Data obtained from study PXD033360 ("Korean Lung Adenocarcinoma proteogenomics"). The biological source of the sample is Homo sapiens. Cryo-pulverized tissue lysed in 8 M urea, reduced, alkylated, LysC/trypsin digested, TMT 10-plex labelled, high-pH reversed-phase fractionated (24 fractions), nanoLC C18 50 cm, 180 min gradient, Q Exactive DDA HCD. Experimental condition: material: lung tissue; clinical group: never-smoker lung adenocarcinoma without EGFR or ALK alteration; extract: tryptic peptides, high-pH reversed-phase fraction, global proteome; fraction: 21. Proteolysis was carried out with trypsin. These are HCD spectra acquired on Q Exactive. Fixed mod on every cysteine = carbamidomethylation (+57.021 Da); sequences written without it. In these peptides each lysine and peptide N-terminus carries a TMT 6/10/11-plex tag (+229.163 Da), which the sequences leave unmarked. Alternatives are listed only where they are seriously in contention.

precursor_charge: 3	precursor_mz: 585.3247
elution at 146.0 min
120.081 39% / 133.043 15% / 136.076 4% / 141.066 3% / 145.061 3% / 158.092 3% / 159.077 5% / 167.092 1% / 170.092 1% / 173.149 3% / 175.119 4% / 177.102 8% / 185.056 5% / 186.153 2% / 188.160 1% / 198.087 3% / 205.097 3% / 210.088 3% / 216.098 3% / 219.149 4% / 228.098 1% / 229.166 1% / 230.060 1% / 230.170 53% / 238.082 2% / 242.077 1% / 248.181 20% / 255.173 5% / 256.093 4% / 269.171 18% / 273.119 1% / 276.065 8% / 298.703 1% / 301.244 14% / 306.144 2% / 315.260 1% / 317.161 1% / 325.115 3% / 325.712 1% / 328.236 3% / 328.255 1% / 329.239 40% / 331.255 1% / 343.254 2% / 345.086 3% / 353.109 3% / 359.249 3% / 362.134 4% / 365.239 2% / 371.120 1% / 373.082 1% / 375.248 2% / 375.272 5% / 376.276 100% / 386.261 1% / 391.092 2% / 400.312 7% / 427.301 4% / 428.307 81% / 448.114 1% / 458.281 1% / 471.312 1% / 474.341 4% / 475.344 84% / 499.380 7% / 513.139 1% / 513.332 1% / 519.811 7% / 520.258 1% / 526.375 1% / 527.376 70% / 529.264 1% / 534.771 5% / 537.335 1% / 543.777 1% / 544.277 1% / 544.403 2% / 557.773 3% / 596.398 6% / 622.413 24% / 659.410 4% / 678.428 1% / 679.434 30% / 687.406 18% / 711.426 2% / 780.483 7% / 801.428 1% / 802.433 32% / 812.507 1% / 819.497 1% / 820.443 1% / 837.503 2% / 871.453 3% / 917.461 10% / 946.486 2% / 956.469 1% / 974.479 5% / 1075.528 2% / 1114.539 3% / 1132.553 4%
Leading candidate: VVVCDN[+0.9840]GTGFVK
Estimated probability: 0.99
Competing matches: -
Chemical formula: C72[13C]8H130N16[15N]2O23S
Calculated mass: 1752.9486 Da
Share of listed intensity explained: 79%
Bonds covered: 11 of 11
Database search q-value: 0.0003
Protein: Actin-related protein 2 (ACTR2, P61160)
Location: 8-19
Species: Homo sapiens
Measured neutral mass: 1752.952 Da
Residues whose order the peaks leave open: none
What each peak is: 120.081 -> immonium F; 133.043 -> immonium C(cam); 141.066 -> internal GT-H2O; 159.077 -> internal GT; 177.102 -> internal GF-CO; 198.087 -> internal GTG-H2O; 205.097 -> internal GF; 216.098 -> internal GTG; 230.170 -> whole tag; 276.065 -> internal CD; 301.244 -> a1; 306.144 -> internal TGF; 329.239 -> b1; 359.249 -> y1-NH3; 376.276 -> y1; 391.092 -> internal CDN[+0.9840]; 400.312 -> a2; 428.307 -> b2; 448.114 -> internal CDN[+0.9840]G; 475.344 -> y2; 499.380 -> a3; 527.376 -> b3; 622.413 -> y3; 659.410 -> a4; 679.434 -> y4; 687.406 -> b4; 780.483 -> y5; 802.433 -> b5; 819.497 -> y6-H2O; 837.503 -> y6; 917.461 -> b6; 946.486 -> a7; 956.469 -> b7-H2O; 974.479 -> b7; 1075.528 -> b8; 1114.539 -> b9-H2O; 1132.553 -> b9